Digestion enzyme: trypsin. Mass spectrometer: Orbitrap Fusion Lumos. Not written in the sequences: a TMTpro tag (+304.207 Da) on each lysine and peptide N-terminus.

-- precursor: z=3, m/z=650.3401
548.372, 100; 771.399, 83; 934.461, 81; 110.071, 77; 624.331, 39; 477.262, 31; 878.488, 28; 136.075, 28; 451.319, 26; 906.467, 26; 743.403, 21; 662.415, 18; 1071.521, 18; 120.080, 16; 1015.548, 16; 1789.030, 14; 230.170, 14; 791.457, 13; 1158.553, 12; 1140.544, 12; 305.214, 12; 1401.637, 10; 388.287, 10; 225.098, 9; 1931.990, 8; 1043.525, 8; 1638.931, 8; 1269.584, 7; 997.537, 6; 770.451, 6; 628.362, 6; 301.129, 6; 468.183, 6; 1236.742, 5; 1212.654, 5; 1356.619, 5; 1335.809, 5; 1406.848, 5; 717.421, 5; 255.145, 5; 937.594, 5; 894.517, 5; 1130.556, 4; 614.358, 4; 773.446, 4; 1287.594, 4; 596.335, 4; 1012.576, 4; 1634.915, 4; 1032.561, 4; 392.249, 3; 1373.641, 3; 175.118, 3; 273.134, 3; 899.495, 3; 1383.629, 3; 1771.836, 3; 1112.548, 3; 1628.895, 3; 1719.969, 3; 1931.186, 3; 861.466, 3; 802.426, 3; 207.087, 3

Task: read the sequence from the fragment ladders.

With m/z 650.3401 and charge 3+, the precursor has a neutral mass of 1947.998 Da.

y series, read from the C-terminus, beginning at water plus a proton (19.018):
y1 451.319: +432.301 = K(+304.21)
y2 548.372: +97.053 = P
y3 662.415: +114.043 = N
y4 791.457: +129.042 = E
y5 878.488: +87.031 = S
y6 1015.548: +137.060 = H
Remainder from the last y ion to MH+: 933.46 = an unresolved gap

b ladder as read from the N-terminus, with a proton (1.007) as the base:
b2 477.262: +476.255 = a gap (could be D + G, after taking off the terminal +304.21, in either order)
b3 624.331: +147.069 = F
b4 771.399: +147.068 = F
b5 934.461: +163.062 = Y
b6 1071.521: +137.060 = H
b7 1158.553: +87.032 = S
b8 1287.594: +129.041 = E
b9 1401.637: +114.043 = N
Remaining mass between the last b ion and MH+ - H2O: 529.36 = a gap (could be K(+304.21) + P, in either order)

Reading, N- to C-terminus: (476.255 Da)FFYHSENPK (unresolved stretches are given as masses).

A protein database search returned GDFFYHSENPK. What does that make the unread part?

Gap 476.255 -> [TMTpro]-GD (476.256)
Peptide mass: 1947.998 Da (calculated).

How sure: 0.99
Marked peaks:
110.071 H immonium
120.080 F immonium
136.075 Y immonium
207.087 internal HS-H2O
225.098 internal HS
273.134 internal YH-CO
301.129 internal YH
305.214 intact tag
451.319 y1
468.183 internal HSEN
477.262 b2
548.372 y2
596.335 a3
624.331 b3
662.415 y3
743.403 a4
771.399 b4
773.446 y4-H2O
791.457 y4
861.466 y5-NH3
878.488 y5
906.467 a5
934.461 b5
997.537 y6-H2O
1015.548 y6
1043.525 a6
1071.521 b6
1130.556 a7
1140.544 b7-H2O
1158.553 b7
1269.584 b8-H2O
1287.594 b8
1373.641 a9
1383.629 b9-H2O
1401.637 b9